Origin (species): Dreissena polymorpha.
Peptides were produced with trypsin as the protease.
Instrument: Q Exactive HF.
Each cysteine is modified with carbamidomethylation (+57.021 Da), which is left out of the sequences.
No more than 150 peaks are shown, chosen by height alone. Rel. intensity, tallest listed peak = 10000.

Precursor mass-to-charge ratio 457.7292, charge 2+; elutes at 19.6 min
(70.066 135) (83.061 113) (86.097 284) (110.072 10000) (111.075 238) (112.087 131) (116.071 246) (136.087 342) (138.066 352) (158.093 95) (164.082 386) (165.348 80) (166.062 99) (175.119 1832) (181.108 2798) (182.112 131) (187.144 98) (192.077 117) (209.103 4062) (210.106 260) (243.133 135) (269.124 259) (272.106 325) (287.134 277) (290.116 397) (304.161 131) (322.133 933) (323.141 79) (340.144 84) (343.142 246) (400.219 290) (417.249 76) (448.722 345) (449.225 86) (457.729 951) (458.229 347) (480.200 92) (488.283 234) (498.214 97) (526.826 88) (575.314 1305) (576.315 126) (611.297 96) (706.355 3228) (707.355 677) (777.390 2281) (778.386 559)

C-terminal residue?
Arginine [R].

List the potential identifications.
HCSLIER
Estimated confidence: high, 95%

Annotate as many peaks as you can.
* 86.097 = immonium L/I
* 110.072 = immonium H
* 111.075 = immonium H isotope
* 112.087 = immonium R-17
* 158.093 = y1-17
* 175.119 = y1
* 243.133 = internal IE
* 287.134 = y2-17
* 304.161 = y2
* 400.219 = y3-17
* 417.249 = y3
* 448.722 = precursor-18(2+)
* 449.225 = precursor-18(2+) isotope
* 457.729 = precursor(2+)
* 458.229 = precursor(2+) isotope
* 480.200 = b4-18
* 498.214 = b4
* 611.297 = b5
* 777.390 = y6